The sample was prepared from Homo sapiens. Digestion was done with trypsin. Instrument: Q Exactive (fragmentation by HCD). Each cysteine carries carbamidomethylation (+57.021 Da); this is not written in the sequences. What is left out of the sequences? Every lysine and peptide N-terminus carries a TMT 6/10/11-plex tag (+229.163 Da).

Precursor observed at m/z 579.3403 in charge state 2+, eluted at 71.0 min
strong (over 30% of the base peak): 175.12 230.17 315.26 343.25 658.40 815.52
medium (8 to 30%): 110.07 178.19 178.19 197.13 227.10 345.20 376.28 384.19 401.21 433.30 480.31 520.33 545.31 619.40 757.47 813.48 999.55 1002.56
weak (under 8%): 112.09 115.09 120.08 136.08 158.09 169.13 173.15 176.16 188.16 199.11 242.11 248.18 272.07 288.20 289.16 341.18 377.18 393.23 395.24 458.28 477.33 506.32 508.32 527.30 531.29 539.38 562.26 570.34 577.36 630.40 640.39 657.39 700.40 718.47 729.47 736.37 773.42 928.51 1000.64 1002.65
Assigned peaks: [(175.12, "y1 +R"), (401.21, "y3 +PE"), (700.40, "y6 +SLV"), (813.48, "y7 +L"), (345.20, "b1 +D"), (458.28, "b2 +L"), (545.31, "b3 +S"), (658.40, "b4 +L"), (757.47, "b5 +V"), (158.09, "y1-NH3"), (384.19, "y3-NH3"), (527.30, "b3-H2O"), (640.39, "b4-H2O"), (630.40, "a4"), (729.47, "a5"), (570.34, "p-H2O++"), (112.09, "imm(R-NH3)"), (230.17, "cleaved tag")]
Best hit: DLSLVPER
Match confidence: very strong
PTMs: only the fixed ones
Chemical formula: C48[13C]4H89N12[15N]O16
Explained intensity: 42%
Cleavages seen: 6 of 7
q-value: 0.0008
Source protein: Tubulin-specific chaperone C (TBCC, Q15814)
Precursor neutral mass: 1156.666 Da